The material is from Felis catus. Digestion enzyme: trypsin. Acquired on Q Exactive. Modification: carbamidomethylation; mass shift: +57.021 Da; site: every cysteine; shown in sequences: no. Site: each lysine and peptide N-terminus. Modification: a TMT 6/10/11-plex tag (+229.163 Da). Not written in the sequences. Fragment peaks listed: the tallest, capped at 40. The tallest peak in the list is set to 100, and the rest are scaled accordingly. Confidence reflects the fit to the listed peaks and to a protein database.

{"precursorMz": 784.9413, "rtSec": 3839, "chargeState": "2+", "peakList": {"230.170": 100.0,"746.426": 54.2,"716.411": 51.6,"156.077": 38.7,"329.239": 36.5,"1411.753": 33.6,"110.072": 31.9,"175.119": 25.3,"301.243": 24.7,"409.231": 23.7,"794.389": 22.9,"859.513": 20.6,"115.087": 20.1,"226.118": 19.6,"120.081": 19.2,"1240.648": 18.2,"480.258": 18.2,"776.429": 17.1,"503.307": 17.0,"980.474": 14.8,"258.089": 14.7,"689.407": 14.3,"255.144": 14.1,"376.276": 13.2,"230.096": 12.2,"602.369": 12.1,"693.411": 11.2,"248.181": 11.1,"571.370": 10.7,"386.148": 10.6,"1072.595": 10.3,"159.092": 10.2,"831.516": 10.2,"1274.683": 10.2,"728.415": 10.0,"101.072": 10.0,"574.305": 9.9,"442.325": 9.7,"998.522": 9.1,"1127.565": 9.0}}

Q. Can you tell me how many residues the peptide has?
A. The peptide has 11 residues.

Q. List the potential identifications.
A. VLENTFRPQVH
Certainty: 99%
Competing matches: n/a

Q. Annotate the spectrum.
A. 156.077 (y(1)), 255.144 (y(2)), 480.258 (y(4)), 998.522 (y(8)), 1127.565 (y(9)), 1240.648 (y(10)), 329.239 (b(1)), 442.325 (b(2)), 571.370 (b(3)), 1072.595 (b(7)-NH3), 301.243 (a(1)), 776.429 (precursor-NH3(2+)), 101.072 (immonium Q), 110.072 (immonium H), 120.081 (immonium F), 230.170 (whole tag)

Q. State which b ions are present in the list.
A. b1, b2 and b3.

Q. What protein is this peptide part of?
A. IgA constant region (A0A291NGR8), residues 253 to 263; number of other genes with the same peptide: 20.

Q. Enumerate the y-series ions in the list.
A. y1, y2, y4, y8, y9 and y10.